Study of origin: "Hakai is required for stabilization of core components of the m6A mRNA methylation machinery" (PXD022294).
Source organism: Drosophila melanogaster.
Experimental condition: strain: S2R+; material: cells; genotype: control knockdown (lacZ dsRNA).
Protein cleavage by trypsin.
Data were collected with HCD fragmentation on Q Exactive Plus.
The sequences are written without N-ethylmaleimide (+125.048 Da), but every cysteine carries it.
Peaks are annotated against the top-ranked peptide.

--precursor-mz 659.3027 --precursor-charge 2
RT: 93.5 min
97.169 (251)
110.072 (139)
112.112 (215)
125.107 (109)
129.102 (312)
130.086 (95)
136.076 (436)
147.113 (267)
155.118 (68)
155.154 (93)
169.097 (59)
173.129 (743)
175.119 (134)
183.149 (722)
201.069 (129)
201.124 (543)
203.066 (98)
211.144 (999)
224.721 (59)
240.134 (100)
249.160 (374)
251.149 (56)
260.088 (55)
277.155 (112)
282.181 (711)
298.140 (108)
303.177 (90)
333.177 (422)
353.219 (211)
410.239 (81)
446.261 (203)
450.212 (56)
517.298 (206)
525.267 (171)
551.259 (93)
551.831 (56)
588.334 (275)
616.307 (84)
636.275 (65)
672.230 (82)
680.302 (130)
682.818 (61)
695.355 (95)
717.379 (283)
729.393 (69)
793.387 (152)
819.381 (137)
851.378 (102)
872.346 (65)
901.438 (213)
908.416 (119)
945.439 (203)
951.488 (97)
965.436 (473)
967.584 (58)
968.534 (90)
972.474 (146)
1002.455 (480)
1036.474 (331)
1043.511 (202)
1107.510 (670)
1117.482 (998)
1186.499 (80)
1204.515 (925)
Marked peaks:
1117.482  y10
1204.515  y11
173.129  a2
201.124  b2
1002.455  y9
333.177  y3
129.102  y1-H2O
717.379  y7
588.334  y6
147.113  y1
517.298  y5
945.439  y8
446.261  y4
298.140  b3-H2O
130.086  y1-NH3
1186.499  y11-H2O
872.346  b8
260.088  internal SDG
Interpretation: LSDGCEAAIGEK
Confidence: firm
Could also be: none in contention
Mods: only the fixed ones
Elemental formula: C54H88N14O22S
Calculated monoisotopic mass: 1316.5918 Da
Intensity explained: 41%
Bond coverage: 10 of 11
Source protein: FACT complex subunit spt16 (dre4, Q8IRG6)
Species: Drosophila melanogaster
Precursor neutral mass: 1316.591 Da